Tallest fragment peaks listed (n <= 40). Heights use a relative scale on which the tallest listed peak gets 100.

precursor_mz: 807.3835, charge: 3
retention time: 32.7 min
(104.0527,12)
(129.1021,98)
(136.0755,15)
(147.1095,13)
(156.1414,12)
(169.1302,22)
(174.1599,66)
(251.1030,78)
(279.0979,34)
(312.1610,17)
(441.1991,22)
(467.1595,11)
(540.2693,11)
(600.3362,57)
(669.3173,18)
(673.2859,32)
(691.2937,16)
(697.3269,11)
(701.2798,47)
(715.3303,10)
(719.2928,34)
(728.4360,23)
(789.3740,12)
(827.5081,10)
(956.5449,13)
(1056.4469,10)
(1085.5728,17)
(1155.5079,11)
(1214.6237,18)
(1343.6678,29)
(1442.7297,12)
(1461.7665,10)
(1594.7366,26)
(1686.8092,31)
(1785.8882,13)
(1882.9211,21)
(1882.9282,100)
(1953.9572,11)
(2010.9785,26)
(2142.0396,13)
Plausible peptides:
* DYMGAPVDEVEEEEVKPVQEK	0.90
Elemental formula: C104H162N24O40S
Explained intensity: 63%
Bonds covered: 14 of 20
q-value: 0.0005
Residues the ladder does not order: D1-Y2, D8-E9, P17-K21
Labelled peaks: 600.34: y5; 728.44: y6; 827.51: y7; 956.54: y8; 1085.57: y9; 1214.62: y10; 1343.67: y11; 1442.73: y12; 1686.81: y14; 1785.89: y15; 1882.93: y16; 1953.96: y17; 2010.98: y18; 2142.04: y19; 279.10: b2; 467.16: b4; 129.10: y1-H2O; 251.10: a2; 441.20: internal PVDE; 540.27: internal PVDEV; 104.05: immonium M; 136.08: immonium Y

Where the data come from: For digestion, trypsin was used.